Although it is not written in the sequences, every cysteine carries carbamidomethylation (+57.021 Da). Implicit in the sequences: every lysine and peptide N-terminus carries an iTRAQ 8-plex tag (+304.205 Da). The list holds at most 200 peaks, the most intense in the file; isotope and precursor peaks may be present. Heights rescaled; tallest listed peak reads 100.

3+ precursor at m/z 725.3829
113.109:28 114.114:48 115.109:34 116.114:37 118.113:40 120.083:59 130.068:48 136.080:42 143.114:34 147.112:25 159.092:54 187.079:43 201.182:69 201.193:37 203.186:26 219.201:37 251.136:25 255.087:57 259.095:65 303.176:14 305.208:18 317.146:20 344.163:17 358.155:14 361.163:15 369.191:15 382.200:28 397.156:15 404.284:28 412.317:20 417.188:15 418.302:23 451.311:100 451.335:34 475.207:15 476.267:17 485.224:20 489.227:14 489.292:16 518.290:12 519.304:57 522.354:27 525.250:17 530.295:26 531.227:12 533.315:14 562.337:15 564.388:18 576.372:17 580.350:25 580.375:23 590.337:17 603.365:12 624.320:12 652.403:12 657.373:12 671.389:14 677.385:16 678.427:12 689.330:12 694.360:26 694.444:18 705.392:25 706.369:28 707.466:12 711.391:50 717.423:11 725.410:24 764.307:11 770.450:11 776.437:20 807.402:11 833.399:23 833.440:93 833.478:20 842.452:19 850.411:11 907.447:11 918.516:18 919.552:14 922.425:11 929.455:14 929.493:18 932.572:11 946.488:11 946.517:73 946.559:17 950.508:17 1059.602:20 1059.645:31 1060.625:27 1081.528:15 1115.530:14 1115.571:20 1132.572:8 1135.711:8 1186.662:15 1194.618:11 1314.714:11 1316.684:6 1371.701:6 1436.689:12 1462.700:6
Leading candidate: VDWAGLIWSMMEK
Probability: 99%
Mods: only the fixed ones
Calculated mass: 2173.1525 Da
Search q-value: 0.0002
From protein: Uncharacterized protein (Ahy_B03g066699, A0A445A4Y2)
Protein positions: 269-281
Species: Arachis hypogaea
Neutral mass: 2173.127 Da
Residues whose order the peaks leave open: none
Labelled peaks: 451.311 [y(1)] | 580.350 [y(2)] | 711.391 [y(3)] | 842.452 [y(4)] | 929.455 [y(5)] | 1115.571 [y(6)] | 404.284 [b(1)] | 519.304 [b(2)] | 705.392 [b(3)] | 776.437 [b(4)] | 833.440 [b(5)] | 946.517 [b(6)] | 1059.602 [b(7)] | 562.337 [y(2)-H2O] | 694.360 [y(3)-NH3] | 1314.714 [b(9)-H2O] | 677.385 [a(3)] | 159.092 [W immonium] | 305.208 [tag ion] | 113.109 [reporter] | 114.114 [reporter] | 115.109 [reporter] | 116.114 [reporter] | 118.113 [reporter]

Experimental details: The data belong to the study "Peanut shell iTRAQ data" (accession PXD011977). Sample source (organism): Arachis hypogaea. Conditions of this sample: run type: fraction series; material: shell; extract: high-pH reversed-phase peptide fraction; itraq channels: mixed treatment conditions. The protease here was trypsin. The peptides were measured on TripleTOF 5600.